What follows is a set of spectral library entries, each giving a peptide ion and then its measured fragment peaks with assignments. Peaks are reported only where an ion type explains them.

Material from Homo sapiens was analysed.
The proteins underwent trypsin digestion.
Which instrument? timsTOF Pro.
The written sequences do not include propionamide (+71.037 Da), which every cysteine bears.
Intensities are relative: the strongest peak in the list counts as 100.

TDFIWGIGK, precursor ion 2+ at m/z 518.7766
244.107 (3) int WG; 300.172 (4) int IW; 317.219 (15) y3
346.142 (4) b3-H2O; 364.150 (19) b3; 374.240 (40) y4
414.213 (5) int WGIG; 504.263 (18) int FIWG; 509.770 (4) prec-H2O++
543.294 (6) y5-NH3; 560.319 (100) y5; 673.405 (49) y6
702.327 (4) b6-H2O; 820.470 (56) y7; 935.491 (10) y8
Reliability: 0.99